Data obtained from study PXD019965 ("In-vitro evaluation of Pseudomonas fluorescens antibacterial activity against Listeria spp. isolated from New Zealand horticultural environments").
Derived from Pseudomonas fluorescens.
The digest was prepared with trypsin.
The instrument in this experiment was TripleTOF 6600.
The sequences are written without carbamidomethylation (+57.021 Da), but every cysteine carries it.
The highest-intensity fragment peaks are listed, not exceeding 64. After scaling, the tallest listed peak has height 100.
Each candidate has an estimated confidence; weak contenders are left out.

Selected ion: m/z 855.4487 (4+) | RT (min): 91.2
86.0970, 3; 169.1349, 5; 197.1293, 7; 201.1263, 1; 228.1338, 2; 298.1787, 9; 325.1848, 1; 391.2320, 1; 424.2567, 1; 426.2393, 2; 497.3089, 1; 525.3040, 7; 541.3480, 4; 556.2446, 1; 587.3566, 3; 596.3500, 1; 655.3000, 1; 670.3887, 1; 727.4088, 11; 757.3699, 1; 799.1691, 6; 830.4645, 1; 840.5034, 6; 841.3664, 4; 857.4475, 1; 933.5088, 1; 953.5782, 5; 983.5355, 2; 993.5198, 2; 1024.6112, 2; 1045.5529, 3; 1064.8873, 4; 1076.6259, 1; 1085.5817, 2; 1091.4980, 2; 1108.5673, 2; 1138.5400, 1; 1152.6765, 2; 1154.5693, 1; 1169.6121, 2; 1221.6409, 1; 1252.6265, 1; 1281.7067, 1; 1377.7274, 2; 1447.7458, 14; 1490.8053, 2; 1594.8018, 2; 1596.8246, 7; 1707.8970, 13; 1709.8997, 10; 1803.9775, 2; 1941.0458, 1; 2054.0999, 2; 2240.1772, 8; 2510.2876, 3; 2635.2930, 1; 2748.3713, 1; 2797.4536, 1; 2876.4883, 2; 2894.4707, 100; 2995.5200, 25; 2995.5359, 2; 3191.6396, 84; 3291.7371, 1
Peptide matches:
1. AGVPVTPGTEGNVADIHEALLEGDRIGYPVMLK (confidence 0.90)
PTMs: none | Calculated monoisotopic mass: 3417.7602 Da | Error: +1.6 ppm | Share of listed intensity explained: 72% | Backbone bonds with an ion: 15 of 32 | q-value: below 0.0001 | Protein match: Biotin carboxylase (cfiB, A0A5E6TSB5) | Residues: 152-184 | Measured neutral mass: 3417.766 Da
Ion assignments: 86.0970 (L/I immonium) | 169.1349 (int VP-CO) | 197.1293 (int VP) | 228.1338 (b3) | 298.1787 (int PVT) | 325.1848 (b4) | 391.2320 (y3) | 424.2567 (b5) | 497.3089 (a6) | 525.3040 (b6) | 587.3566 (y5) | 1076.6259 (y9) | 1377.7274 (y12) | 1447.7458 (y27^2) | 1490.8053 (y13) | 1803.9775 (y16) | 1941.0458 (y17) | 2054.0999 (y18) | 2240.1772 (y20) | 2510.2876 (y23) | 2797.4536 (y26) | 2876.4883 (y27-H2O) | 2894.4707 (y27) | 2995.5200 (y28) | 3191.6396 (y30)